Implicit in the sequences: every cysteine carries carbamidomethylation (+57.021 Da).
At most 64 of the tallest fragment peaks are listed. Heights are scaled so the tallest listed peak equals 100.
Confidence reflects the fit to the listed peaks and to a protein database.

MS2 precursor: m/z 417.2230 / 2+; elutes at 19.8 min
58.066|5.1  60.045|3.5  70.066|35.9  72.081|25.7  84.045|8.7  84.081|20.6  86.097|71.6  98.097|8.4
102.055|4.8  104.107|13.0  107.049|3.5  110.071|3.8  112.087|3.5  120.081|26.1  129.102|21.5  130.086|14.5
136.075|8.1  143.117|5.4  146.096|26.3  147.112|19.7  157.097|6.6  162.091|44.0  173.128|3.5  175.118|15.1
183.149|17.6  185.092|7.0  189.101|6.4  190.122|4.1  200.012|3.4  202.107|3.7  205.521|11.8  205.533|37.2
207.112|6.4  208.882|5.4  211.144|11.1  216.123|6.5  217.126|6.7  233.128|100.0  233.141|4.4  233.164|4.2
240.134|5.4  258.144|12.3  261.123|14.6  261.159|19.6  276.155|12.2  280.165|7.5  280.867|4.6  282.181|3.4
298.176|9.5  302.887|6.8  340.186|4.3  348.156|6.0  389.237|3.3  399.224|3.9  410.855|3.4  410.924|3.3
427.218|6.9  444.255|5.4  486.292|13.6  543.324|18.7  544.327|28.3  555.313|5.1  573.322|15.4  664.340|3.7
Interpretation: [+26.0157]-SFSPLEK - 80%
Fragment annotation: imm. S (60.045); imm. P (70.066); imm. E-H2O (84.045); imm. K-NH3 (84.081); imm. L/I (86.097); imm. E (102.055); imm. F (120.081); y1-H2O+ (129.102); y1-NH3+ (130.086); y1+ (147.112); internal-SP-CO (157.097); internal-PL-CO (183.149); internal-SP (185.092); internal-PL (211.144); a2+ (233.128); y2-H2O+ (258.144); b2+ (261.123); y2+ (276.155); internal-SPL-H2O (280.165); internal-SPL (298.176); internal-PLE (340.186); b3+ (348.156); y3+ (389.237); internal-SPLE (427.218); y4+ (486.292); y5-H2O+ (555.313); y5+ (573.322)

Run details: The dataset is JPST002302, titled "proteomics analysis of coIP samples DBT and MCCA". The sample was obtained from Mus musculus. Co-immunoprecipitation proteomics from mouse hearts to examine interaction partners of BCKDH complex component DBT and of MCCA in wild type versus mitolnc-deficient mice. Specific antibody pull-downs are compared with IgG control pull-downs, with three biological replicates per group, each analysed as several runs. Conditions of this sample: treatment: anti-MCCA antibody pull-down. Protease used: trypsin. The fragmentation method was HCD, and the measurements were made on Q Exactive.